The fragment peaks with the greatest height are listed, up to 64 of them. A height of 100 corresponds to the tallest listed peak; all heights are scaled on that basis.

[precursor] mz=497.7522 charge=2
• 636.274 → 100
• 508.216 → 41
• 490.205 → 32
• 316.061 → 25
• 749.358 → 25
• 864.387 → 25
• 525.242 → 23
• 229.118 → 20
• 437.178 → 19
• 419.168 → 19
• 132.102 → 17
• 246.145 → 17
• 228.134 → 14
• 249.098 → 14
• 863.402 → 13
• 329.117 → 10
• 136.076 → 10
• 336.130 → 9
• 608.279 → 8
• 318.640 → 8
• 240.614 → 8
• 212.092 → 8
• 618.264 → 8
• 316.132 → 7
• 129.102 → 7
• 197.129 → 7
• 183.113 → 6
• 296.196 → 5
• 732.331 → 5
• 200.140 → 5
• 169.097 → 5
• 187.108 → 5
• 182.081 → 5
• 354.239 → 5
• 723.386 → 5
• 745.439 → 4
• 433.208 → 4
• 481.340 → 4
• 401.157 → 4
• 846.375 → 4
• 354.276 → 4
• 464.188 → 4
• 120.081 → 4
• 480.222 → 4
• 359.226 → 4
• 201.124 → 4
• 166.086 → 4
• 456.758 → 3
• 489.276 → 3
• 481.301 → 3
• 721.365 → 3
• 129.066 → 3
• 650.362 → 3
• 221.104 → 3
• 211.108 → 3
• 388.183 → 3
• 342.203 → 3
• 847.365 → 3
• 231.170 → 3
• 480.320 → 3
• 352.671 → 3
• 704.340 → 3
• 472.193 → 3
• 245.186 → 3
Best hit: [Gln->pyro-Glu]-QHSTAQLNL (prob. 99%)
Mods: cyclisation to pyroglutamate on the N-terminus
Elemental formula: C42H67N13O15
Theoretical neutral mass: 993.4880 Da
Error: +1.9 ppm
Intensity explained: 62%
Protein: Zinc finger and BTB domain-containing protein 1 (ZBTB1, Q9Y2K1)
Protein positions: 57-65
Order not fixed by the main ion series: Q1-H2
Explained peaks: 132.102 -> y1, 221.104 -> a2, 228.134 -> y2-H2O, 229.118 -> y2-NH3, 246.145 -> y2, 249.098 -> b2, 318.640 -> b6^2+, 336.130 -> b3, 342.203 -> y3-NH3, 359.226 -> y3, 388.183 -> int(STAQ), 419.168 -> b4-H2O, 437.178 -> b4, 480.222 -> a5, 490.205 -> b5-H2O, 508.216 -> b5, 608.279 -> a6, 618.264 -> b6-H2O, 636.274 -> b6, 721.365 -> a7, 732.331 -> b7-NH3, 749.358 -> b7, 846.375 -> b8-NH3, 863.402 -> b8

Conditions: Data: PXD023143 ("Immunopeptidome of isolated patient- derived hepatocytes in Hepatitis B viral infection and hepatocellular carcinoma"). Sample organism: Homo sapiens. Experimental condition: extract: HLA-I bound peptides (immunoprecipitation). No protease step here; the peptides were measured undigested. Acquisition: HCD on Orbitrap Fusion Lumos.